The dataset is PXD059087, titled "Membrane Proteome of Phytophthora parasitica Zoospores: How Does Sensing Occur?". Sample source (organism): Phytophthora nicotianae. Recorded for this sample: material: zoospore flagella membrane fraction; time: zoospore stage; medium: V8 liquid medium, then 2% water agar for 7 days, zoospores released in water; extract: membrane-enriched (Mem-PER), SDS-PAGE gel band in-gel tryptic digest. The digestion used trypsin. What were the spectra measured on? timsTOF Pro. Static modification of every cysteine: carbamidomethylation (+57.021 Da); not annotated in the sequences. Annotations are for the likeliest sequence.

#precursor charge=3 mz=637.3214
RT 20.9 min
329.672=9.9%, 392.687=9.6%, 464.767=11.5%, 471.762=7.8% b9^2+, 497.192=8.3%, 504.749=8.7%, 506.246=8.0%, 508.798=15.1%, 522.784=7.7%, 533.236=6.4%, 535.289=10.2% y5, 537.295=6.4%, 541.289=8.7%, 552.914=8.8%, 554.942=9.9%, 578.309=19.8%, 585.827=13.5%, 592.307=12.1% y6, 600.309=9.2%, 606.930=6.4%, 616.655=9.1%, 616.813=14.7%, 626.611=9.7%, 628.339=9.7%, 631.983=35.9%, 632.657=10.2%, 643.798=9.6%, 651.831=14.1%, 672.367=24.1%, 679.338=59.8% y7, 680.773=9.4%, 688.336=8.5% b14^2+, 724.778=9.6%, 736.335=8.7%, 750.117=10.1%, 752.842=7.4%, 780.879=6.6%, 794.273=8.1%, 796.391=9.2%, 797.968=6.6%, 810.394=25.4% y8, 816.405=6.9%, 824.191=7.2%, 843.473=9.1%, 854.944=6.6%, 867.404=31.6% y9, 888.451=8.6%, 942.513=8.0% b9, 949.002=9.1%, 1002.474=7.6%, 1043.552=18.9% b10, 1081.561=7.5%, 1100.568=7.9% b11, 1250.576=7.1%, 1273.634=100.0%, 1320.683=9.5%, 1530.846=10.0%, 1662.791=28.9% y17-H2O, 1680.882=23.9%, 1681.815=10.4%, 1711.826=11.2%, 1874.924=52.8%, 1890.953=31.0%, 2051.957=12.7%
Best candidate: TKPIQGPYGTGMSGPSFGK
Certainty: 0.90
Elemental formula: C85H132N22O26S
Intensity explained: 24%
Cleavages seen: 6 of 18
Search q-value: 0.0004
Stretches of unproven order: T1-G9, P15-K19